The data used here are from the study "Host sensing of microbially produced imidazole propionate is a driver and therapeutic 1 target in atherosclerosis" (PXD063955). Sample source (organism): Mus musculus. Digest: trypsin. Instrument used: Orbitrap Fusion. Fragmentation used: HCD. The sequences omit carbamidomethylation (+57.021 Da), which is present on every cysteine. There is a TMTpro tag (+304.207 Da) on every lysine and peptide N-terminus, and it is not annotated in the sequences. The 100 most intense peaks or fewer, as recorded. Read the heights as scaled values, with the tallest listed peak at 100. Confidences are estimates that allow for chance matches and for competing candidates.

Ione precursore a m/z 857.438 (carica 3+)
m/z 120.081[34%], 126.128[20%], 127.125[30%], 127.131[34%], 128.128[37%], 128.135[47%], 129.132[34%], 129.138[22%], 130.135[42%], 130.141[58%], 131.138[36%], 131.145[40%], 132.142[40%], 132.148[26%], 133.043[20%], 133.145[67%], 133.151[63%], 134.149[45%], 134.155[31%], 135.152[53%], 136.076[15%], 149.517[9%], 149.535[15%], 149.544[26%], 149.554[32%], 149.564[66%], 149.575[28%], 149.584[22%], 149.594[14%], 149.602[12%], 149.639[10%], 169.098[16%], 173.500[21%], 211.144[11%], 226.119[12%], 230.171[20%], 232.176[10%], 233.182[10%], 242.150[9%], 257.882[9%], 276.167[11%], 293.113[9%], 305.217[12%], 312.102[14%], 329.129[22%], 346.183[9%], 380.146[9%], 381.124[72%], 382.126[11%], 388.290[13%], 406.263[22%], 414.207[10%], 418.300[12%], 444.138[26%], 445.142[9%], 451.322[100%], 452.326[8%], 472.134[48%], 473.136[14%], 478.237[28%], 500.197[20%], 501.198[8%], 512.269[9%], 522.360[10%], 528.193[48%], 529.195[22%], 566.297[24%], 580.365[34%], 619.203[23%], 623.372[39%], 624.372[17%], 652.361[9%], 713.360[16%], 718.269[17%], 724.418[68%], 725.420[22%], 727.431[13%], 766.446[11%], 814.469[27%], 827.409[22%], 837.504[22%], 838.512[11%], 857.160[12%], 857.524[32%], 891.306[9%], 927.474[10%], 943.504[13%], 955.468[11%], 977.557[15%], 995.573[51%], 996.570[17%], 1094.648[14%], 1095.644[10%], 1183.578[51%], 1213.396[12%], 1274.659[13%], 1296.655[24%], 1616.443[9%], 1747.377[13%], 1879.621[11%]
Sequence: TCFNQLDLPAYESFEK (high, 99%)
PTMs: only the fixed ones | Formula: C104[13C]14H178N22[15N]4O35S | Bonds covered: 12 of 15 | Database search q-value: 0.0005 | Protein's organism: Mus musculus | Cleavage: one end was not made by the enzyme | Residues whose order the peaks leave open: L6-D7, P9-Y11
Fragment matches: y1 = 451.322 | reporter ion = 133.145 | reporter ion = 133.151 | reporter ion = 130.141 | reporter ion = 135.152 | b7 = 1183.578 | reporter ion = 128.135 | reporter ion = 134.149 | reporter ion = 130.135 | reporter ion = 132.142 | reporter ion = 131.145 | reporter ion = 128.128 | reporter ion = 131.138 | reporter ion = 127.131 | reporter ion = 129.132 | immonium F = 120.081 | y2 = 580.365 | reporter ion = 134.155 | reporter ion = 127.125 | y4 = 814.469 | reporter ion = 132.148 | b2 = 566.297 | b8 = 1296.655 | reporter ion = 129.138 | b4 = 827.409 | b1 = 406.263 | reporter ion = 126.128 | immonium C(cam) = 133.043 | b3 = 713.360 | immonium Y = 136.076 | y3 = 727.431 | y5 = 943.504 | y8 = 1274.659 | intact tag = 305.217 | b5 = 955.468 | a5 = 927.474 | int. YES = 380.146 | y1 isotope = 452.326